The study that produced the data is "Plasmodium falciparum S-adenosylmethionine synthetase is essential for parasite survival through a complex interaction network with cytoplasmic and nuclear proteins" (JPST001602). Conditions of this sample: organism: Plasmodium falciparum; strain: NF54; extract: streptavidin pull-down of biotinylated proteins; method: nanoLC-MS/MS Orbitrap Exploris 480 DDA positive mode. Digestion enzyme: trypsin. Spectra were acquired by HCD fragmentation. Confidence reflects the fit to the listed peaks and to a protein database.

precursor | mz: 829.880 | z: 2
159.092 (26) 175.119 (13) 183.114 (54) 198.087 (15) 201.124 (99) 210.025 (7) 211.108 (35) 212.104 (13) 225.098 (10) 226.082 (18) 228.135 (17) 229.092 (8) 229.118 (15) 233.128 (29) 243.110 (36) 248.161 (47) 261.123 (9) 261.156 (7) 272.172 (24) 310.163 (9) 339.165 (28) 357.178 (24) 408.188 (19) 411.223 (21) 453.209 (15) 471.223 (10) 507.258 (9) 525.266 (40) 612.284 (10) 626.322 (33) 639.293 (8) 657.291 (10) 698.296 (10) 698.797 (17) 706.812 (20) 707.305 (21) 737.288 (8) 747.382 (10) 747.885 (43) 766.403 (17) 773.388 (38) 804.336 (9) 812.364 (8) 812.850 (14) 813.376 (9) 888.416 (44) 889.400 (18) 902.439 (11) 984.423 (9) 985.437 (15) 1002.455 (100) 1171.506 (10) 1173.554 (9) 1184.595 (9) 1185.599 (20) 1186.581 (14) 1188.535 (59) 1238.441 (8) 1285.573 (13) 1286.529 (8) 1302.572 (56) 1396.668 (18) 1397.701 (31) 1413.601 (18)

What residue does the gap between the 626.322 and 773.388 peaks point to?
The separation is 147.066, consistent with phenylalanine (F) at residue mass 147.068.

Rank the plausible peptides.
EVQNWNDFTNYTK - 99%

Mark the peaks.
* 159.092 = imm W
* 201.124 = a2
* 211.108 = b2-H2O
* 228.135 = int. VQ
* 229.118 = b2
* 243.110 = int. QN
* 248.161 = y2
* 339.165 = b3-H2O
* 357.178 = b3
* 411.223 = y3
* 453.209 = b4-H2O
* 471.223 = b4
* 507.258 = y4-H2O
* 525.266 = y4
* 626.322 = y5
* 639.293 = b5-H2O
* 657.291 = b5
* 706.812 = y11-H2O²⁺
* 707.305 = y11-NH3²⁺
* 773.388 = y6
* 888.416 = y7
* 984.423 = y8-H2O
* 985.437 = y8-NH3
* 1002.455 = y8
* 1171.506 = y9-NH3
* 1188.535 = y9
* 1285.573 = y10-NH3
* 1302.572 = y10
* 1413.601 = y11-NH3

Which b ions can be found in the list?
b2, b3, b4 and b5.

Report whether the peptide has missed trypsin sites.
None.

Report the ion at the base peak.
The peak at m/z 1002.455 belongs to y8, i.e. the last 8 residues (NDFTNYTK), charge 1+.

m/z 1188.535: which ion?
The peak at m/z 1188.535 is assigned to y9, which represents the last 9 residues (WNDFTNYTK), charge 1+.